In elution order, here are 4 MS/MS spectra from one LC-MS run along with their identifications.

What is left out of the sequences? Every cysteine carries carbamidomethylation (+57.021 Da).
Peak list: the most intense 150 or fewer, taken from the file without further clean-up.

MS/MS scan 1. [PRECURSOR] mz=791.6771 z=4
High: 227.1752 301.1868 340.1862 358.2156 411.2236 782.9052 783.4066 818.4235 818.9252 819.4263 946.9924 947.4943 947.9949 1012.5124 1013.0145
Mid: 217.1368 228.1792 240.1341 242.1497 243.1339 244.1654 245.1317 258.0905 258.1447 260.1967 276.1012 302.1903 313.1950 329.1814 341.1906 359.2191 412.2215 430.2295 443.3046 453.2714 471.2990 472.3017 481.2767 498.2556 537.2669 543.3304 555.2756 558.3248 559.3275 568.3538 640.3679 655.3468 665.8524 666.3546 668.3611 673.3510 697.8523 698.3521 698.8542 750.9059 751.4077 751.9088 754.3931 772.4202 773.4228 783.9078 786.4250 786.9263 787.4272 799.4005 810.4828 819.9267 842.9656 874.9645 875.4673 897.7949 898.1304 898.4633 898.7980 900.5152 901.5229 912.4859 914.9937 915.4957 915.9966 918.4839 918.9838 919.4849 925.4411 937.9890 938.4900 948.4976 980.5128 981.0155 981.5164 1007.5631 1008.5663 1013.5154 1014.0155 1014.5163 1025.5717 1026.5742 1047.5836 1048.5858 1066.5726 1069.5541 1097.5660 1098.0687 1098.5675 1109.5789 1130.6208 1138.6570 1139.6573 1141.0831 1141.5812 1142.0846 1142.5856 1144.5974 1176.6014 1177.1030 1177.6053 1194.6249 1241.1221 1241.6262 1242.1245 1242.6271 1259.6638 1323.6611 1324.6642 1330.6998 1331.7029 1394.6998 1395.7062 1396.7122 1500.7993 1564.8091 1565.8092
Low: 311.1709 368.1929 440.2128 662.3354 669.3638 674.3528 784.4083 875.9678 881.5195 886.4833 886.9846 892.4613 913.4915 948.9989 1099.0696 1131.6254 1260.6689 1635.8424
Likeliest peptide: IIMLPLEASGLMGSIAGIAEM(ox)FKVDKEGPK isolated at M+2 (confidence 99%)
Modified residues: oxidation on M21
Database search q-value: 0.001
Order not fixed by the main ion series: P29-K30
Marked peaks: int. IM-CO = 217.1368; b2 = 227.1752; b2 M+1 = 228.1792; int. IAG = 242.1497; int. LE = 243.1339; y2 = 244.1654; int. IM = 245.1317; int. MGS-H2O = 258.0905; y7+++ = 258.1447; int. MGS = 276.1012; y3 = 301.1868; y3 M+1 = 302.1903; int. ASGL = 329.1814; int. PLE = 340.1862; int. PLE M+1 = 341.1906; b3 = 358.2156; b3 M+1 = 359.2191; int. PLEA = 411.2236; y4-H2O = 412.2215; y4 = 430.2295; a4 = 443.3046; int. LPLE = 453.2714; b4 = 471.2990; b4 M+1 = 472.3017; int. PLEAS = 498.2556; int. PLEASG = 555.2756; y5 = 558.3248; y5 M+1 = 559.3275; b5 = 568.3538; y6-H2O = 655.3468; y11++ = 662.3354; y12-CH4SO++ = 665.8524; y12-CH4SO++ M+1 = 666.3546; y6 = 673.3510; y6 M+1 = 674.3528; y12++ = 697.8523; y12++ M+1 = 698.3521; y12++ M+2 = 698.8542; y14-CH4SO++ = 750.9059; y14-CH4SO++ M+1 = 751.4077; y14-CH4SO++ M+2 = 751.9088; y13++ = 754.3931; y7 = 772.4202; y7 M+1 = 773.4228; y14++ = 782.9052; y14++ M+1 = 783.4066; y14++ M+2 = 783.9078; y14++ M+3 = 784.4083; y15-CH4SO++ = 786.4250; y15-CH4SO++ M+1 = 786.9263; y15-CH4SO++ M+2 = 787.4272; b7 = 810.4828; y15++ = 818.4235; y15++ M+1 = 818.9252; y15++ M+2 = 819.4263; y15++ M+3 = 819.9267; y16-CH4SO++ = 842.9656; y16++ = 874.9645; y16++ M+1 = 875.4673; y16++ M+2 = 875.9678; b8 = 881.5195; y17-CH4SO++ = 886.4833; y17-CH4SO++ M+1 = 886.9846; y26+++ = 897.7949; y26+++ M+1 = 898.1304; y26+++ M+2 = 898.4633; y26+++ M+3 = 898.7980; y8 = 900.5152; y8 M+1 = 901.5229; y18-CH4SO++ = 914.9937; y18-CH4SO++ M+1 = 915.4957; y18-CH4SO++ M+2 = 915.9966; y17++ = 918.4839; y17++ M+1 = 918.9838; y17++ M+2 = 919.4849; y18-H2O++ = 937.9890; y18-H2O++ M+1 = 938.4900; y18++ = 946.9924; y18++ M+1 = 947.4943; y18++ M+2 = 947.9949; y18++ M+3 = 948.4976; y19-CH4SO++ = 980.5128; y19-CH4SO++ M+1 = 981.0155; y19-CH4SO++ M+2 = 981.5164; b10-H2O = 1007.5631; b10-H2O M+1 = 1008.5663; y19++ = 1012.5124; y19++ M+1 = 1013.0145; y19++ M+2 = 1013.5154; y19++ M+3 = 1014.0155; b10 = 1025.5717; b10 M+1 = 1026.5742; y9 = 1047.5836; y9 M+1 = 1048.5858; y21++ = 1097.5660; y21++ M+1 = 1098.0687; y21++ M+2 = 1098.5675; y21++ M+3 = 1099.0696; y10-CH4SO = 1130.6208; y10-CH4SO M+1 = 1131.6254; b11 = 1138.6570; b11 M+1 = 1139.6573; y22++ = 1141.0831; y22++ M+1 = 1141.5812; y22++ M+2 = 1142.0846; y22++ M+3 = 1142.5856; y23-CH4SO++ = 1144.5974; y23++ = 1176.6014; y23++ M+1 = 1177.1030; y23++ M+2 = 1177.6053; y10 = 1194.6249; y24++ = 1241.1221; y24++ M+1 = 1241.6262; y24++ M+2 = 1242.1245; y24++ M+3 = 1242.6271; y11-CH4SO = 1259.6638; y11-CH4SO M+1 = 1260.6689; y11 = 1323.6611; y11 M+1 = 1324.6642; y12-CH4SO = 1330.6998; y12-CH4SO M+1 = 1331.7029; y12 = 1394.6998; y12 M+1 = 1395.7062; y12 M+2 = 1396.7122; y14-CH4SO = 1500.7993; y14 = 1564.8091; y14 M+1 = 1565.8092; y15 = 1635.8424

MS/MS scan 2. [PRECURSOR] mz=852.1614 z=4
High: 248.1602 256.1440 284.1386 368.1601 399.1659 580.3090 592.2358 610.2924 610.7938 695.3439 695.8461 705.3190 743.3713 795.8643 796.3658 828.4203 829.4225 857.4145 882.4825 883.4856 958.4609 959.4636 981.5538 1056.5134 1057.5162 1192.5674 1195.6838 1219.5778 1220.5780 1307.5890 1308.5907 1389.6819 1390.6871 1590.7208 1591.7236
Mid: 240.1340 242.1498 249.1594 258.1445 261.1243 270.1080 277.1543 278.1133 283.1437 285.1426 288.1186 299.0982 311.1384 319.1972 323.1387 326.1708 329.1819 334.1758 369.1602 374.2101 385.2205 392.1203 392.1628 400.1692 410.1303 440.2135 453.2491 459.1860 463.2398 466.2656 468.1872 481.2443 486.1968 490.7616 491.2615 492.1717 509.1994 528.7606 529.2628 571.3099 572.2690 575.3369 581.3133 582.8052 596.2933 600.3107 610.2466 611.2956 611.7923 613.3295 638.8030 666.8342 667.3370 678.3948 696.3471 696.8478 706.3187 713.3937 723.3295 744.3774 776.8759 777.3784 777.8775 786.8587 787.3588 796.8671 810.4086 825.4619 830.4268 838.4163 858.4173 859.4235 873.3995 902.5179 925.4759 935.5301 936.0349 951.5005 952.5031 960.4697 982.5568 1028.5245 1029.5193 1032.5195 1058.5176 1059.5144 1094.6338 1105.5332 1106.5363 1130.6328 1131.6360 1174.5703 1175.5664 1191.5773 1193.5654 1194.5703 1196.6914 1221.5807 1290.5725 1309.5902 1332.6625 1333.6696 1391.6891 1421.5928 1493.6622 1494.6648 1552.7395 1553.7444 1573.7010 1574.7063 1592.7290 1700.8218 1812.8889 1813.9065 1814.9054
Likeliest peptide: SQLDRIDPMYLGYFIPWDSFTNYNFATK isolated at M+3 (confidence 99%)
Modified residues: none
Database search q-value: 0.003
Order not fixed by the main ion series: S1-L3, D4-R5, F14-I15, T27-K28
Marked peaks: int. QL = 242.1498; y2 = 248.1602; int. YL-CO = 249.1594; int. PW-CO = 256.1440; int. YL = 277.1543; int. NY = 278.1133; int. YF-CO = 283.1437; int. PW = 284.1386; int. PW M+1 = 285.1426; int. YF = 311.1384; y3 = 319.1972; int. IDP = 326.1708; b3 = 329.1819; int. YLG = 334.1758; int. GYF = 368.1601; int. GYF M+1 = 369.1602; int. LDR = 385.2205; int. PMY = 392.1628; int. PWD = 399.1659; int. PWD M+1 = 400.1692; b8++ = 463.2398; y4 = 466.2656; int. LGYF = 481.2443; int. PWDS = 486.1968; b9++ = 528.7606; b9++ M+1 = 529.2628; y5 = 580.3090; y5 M+1 = 581.3133; b5 = 600.3107; b10++ = 610.2924; b10++ M+1 = 610.7938; b10++ M+2 = 611.2956; b10++ M+3 = 611.7923; b11++ = 666.8342; b11++ M+1 = 667.3370; b12++ = 695.3439; b12++ M+1 = 695.8461; b12++ M+2 = 696.3471; b12++ M+3 = 696.8478; b6 = 713.3937; y6 = 743.3713; y6 M+1 = 744.3774; b13++ = 776.8759; b13++ M+1 = 777.3784; b13++ M+2 = 777.8775; y13-H2O++ = 786.8587; y13-H2O++ M+1 = 787.3588; y13++ = 795.8643; y13++ M+1 = 796.3658; y13++ M+2 = 796.8671; b7-H2O = 810.4086; b7 = 828.4203; b7 M+1 = 829.4225; b7 M+2 = 830.4268; y7 = 857.4145; y7 M+1 = 858.4173; y7 M+2 = 859.4235; b8 = 925.4759; y8 = 958.4609; y8 M+1 = 959.4636; y8 M+2 = 960.4697; a9 = 1028.5245; a9 M+1 = 1029.5193; b9 = 1056.5134; b9 M+1 = 1057.5162; b9 M+2 = 1058.5176; b9 M+3 = 1059.5144; y9 = 1105.5332; y9 M+1 = 1106.5363; a10 = 1191.5773; y10 = 1192.5674; y10 M+1 = 1193.5654; y10 M+2 = 1194.5703; b10 = 1219.5778; b10 M+1 = 1220.5780; b10 M+2 = 1221.5807; y11-NH3 = 1290.5725; y11 = 1307.5890; y11 M+1 = 1308.5907; y11 M+2 = 1309.5902; b11 = 1332.6625; b11 M+1 = 1333.6696; b12 = 1389.6819; b12 M+1 = 1390.6871; b12 M+2 = 1391.6891; y12 = 1493.6622; y12 M+1 = 1494.6648; b13 = 1552.7395; b13 M+1 = 1553.7444; y13-NH3 = 1573.7010; y13-NH3 M+1 = 1574.7063; y13 = 1590.7208; y13 M+1 = 1591.7236; y13 M+2 = 1592.7290; b15 = 1812.8889; b15 M+1 = 1813.9065; b15 M+2 = 1814.9054

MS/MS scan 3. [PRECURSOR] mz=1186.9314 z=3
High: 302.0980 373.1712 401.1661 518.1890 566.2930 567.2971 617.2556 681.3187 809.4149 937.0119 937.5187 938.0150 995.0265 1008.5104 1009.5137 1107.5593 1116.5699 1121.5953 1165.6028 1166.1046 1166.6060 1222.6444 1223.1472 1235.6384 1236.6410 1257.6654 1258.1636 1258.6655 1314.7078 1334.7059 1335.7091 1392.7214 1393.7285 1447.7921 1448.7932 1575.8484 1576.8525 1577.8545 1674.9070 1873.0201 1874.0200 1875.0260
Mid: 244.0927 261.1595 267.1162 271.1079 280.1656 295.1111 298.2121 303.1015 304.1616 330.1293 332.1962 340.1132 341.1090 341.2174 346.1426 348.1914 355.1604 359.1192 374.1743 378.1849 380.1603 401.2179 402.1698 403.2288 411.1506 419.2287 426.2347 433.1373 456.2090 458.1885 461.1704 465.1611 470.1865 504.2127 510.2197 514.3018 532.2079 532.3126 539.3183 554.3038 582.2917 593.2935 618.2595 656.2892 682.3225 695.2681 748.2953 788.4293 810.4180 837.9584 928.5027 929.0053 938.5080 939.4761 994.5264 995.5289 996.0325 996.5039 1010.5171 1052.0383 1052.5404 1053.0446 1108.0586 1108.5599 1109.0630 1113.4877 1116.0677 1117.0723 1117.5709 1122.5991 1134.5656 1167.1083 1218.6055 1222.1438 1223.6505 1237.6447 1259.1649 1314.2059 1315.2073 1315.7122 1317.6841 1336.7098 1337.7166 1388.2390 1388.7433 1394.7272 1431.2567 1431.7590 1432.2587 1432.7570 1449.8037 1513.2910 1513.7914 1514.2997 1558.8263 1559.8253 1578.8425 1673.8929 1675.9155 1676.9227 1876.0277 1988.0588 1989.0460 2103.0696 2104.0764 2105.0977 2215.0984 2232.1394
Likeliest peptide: ADDVMYSFLALVQDDPTVQIVNLAQKDYVER isolated at M+3 (confidence 99%)
Modified residues: none
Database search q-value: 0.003
Order not fixed by the main ion series: A1-D3, S7-F8, P16-T17, A24-Q25, E30-R31
Marked peaks: int. QD = 244.0927; int. FL = 261.1595; int. MY-CO = 267.1162; int. MY = 295.1111; int. LAL = 298.2121; b3 = 302.0980; b3 M+1 = 303.1015; y2 = 304.1616; int. DDV = 330.1293; int. FLA = 332.1962; int. LVQ = 341.2174; int. DVM = 346.1426; int. SFL = 348.1914; int. QDD = 359.1192; a4 = 373.1712; a4 M+1 = 374.1743; b4 = 401.1661; b4 M+1 = 402.1698; y3 = 403.2288; int. SFLA = 419.2287; int. PTVQ = 426.2347; int. VQDD = 458.1885; int. DDVM = 461.1704; a5 = 504.2127; b5 = 532.2079; int. PTVQI = 539.3183; y4 = 566.2930; y4 M+1 = 567.2971; y5 = 681.3187; y5 M+1 = 682.3225; b6 = 695.2681; y13++ = 788.4293; y6 = 809.4149; y6 M+1 = 810.4180; y14++ = 837.9584; y16-NH3++ = 928.5027; y16-NH3++ M+1 = 929.0053; y16++ = 937.0119; y16++ M+1 = 937.5187; y16++ M+2 = 938.0150; y17++ = 994.5264; y17++ M+1 = 995.0265; y17++ M+2 = 995.5289; y17++ M+3 = 996.0325; y8 = 1008.5104; y8 M+1 = 1009.5137; y8 M+2 = 1010.5171; y18++ = 1052.0383; y18++ M+1 = 1052.5404; y18++ M+2 = 1053.0446; y19-NH3++ = 1107.5593; y19-NH3++ M+1 = 1108.0586; y19-NH3++ M+2 = 1108.5599; y19-NH3++ M+3 = 1109.0630; b10 = 1113.4877; y19++ = 1116.0677; y19++ M+1 = 1116.5699; y19++ M+2 = 1117.0723; y19++ M+3 = 1117.5709; y9 = 1121.5953; y9 M+1 = 1122.5991; y20++ = 1165.6028; y20++ M+1 = 1166.1046; y20++ M+2 = 1166.6060; y20++ M+3 = 1167.1083; y10-NH3 = 1218.6055; y21++ = 1222.1438; y21++ M+1 = 1222.6444; y21++ M+2 = 1223.1472; y21++ M+3 = 1223.6505; y10 = 1235.6384; y10 M+1 = 1236.6410; y10 M+2 = 1237.6447; y22++ = 1257.6654; y22++ M+1 = 1258.1636; y22++ M+2 = 1258.6655; y22++ M+3 = 1259.1649; y23++ = 1314.2059; y23++ M+1 = 1314.7078; y23++ M+2 = 1315.2073; y23++ M+3 = 1315.7122; y11-NH3 = 1317.6841; y11 = 1334.7059; y11 M+1 = 1335.7091; y11 M+2 = 1336.7098; y11 M+3 = 1337.7166; y25++ = 1431.2567; y25++ M+1 = 1431.7590; y25++ M+2 = 1432.2587; y25++ M+3 = 1432.7570; y12 = 1447.7921; y12 M+1 = 1448.7932; y12 M+2 = 1449.8037; y13-NH3 = 1558.8263; y13-NH3 M+1 = 1559.8253; y13 = 1575.8484; y13 M+1 = 1576.8525; y13 M+2 = 1577.8545; y14 = 1674.9070; y14 M+1 = 1675.9155; y14 M+2 = 1676.9227; y16 = 1873.0201; y16 M+1 = 1874.0200; y16 M+2 = 1875.0260; y16 M+3 = 1876.0277; y17 = 1988.0588; y17 M+1 = 1989.0460; y18 = 2103.0696; y18 M+1 = 2104.0764

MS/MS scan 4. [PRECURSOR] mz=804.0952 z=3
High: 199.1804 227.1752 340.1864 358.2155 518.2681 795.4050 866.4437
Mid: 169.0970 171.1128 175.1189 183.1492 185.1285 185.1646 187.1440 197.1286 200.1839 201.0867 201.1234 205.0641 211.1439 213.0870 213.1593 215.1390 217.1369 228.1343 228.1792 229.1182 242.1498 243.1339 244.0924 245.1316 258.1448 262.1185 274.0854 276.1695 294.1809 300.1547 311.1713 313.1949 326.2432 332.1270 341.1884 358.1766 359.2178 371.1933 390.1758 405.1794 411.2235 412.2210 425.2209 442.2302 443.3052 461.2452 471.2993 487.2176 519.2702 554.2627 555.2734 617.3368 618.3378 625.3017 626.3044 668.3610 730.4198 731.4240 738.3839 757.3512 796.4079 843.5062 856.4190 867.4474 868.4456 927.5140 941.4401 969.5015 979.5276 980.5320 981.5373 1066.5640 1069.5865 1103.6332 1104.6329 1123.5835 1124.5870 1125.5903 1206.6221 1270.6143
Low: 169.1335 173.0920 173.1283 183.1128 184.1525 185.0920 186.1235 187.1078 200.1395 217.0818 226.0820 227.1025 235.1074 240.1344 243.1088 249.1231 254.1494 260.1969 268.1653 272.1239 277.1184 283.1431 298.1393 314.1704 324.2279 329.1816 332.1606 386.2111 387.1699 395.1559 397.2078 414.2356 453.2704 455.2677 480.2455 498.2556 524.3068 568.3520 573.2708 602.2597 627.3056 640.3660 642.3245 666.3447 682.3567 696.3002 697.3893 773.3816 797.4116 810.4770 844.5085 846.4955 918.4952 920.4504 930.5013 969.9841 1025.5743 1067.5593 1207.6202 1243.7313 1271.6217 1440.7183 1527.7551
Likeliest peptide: IIMLPLEASGLM(ox)GSIAGIAEMFK isolated at M+2 (confidence 99%)
Modified residues: oxidation on M12
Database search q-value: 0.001
Order not fixed by the main ion series: L6-E7, F22-K23
Marked peaks: int. GL = 171.1128; int. EA-CO = 173.0920; int. SI-CO = 173.1283; int. SI-H2O = 183.1128; int. LP-CO = 183.1492; int. LP-CO M+1 = 184.1525; int. IA = 185.1285; a2 = 199.1804; a2 M+1 = 200.1839; int. EA = 201.0867; int. SI = 201.1234; int. M(ox)G = 205.0641; int. LP = 211.1439; int. LE-CO = 215.1390; int. IM-CO = 217.1369; b2 = 227.1752; b2 M+1 = 228.1792; int. SGL-H2O = 240.1344; int. IAG = 242.1498; int. LE = 243.1339; int. IM = 245.1316; int. SGL = 258.1448; y2-H2O = 276.1695; y2 = 294.1809; int. LEA = 314.1704; int. LPL = 324.2279; int. ASGL = 329.1816; int. AEM = 332.1270; int. PLE = 340.1864; int. PLE M+1 = 341.1884; b3 = 358.2155; b3 M+1 = 359.2178; int. GIAE = 371.1933; int. SGLM(ox) = 405.1794; int. PLEA = 411.2235; y3 = 425.2209; a4 = 443.3052; int. LPLE = 453.2704; int. IMLP = 455.2677; b4 = 471.2993; int. PLEAS = 498.2556; y4 = 554.2627; int. PLEASG = 555.2734; b5 = 568.3520; y5 = 625.3017; y5 M+1 = 626.3044; y5 M+2 = 627.3056; y6 = 738.3839; y7 = 795.4050; y7 M+1 = 796.4079; y7 M+2 = 797.4116; b7 = 810.4770; y8 = 866.4437; y8 M+1 = 867.4474; y8 M+2 = 868.4456; y9 = 979.5276; y9 M+1 = 980.5320; y9 M+2 = 981.5373; b10 = 1025.5743; y10 = 1066.5640; y10 M+1 = 1067.5593; y11 = 1123.5835; y11 M+1 = 1124.5870; y11 M+2 = 1125.5903; y12-CH4SO = 1206.6221; y12-CH4SO M+1 = 1207.6202; y12 = 1270.6143; y12 M+1 = 1271.6217; y14 = 1440.7183; y15 = 1527.7551

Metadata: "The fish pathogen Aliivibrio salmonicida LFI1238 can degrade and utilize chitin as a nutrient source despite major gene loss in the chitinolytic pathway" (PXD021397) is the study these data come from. Organism of origin: Aliivibrio salmonicida LFI1238. Conditions of this sample: strain: LFI1238; medium: minimal medium with 1% beta-chitin as sole carbon source; time: mid-exponential phase. Digestion enzyme: trypsin. The mass spectrometer used was Q Exactive, with HCD as the fragmentation method.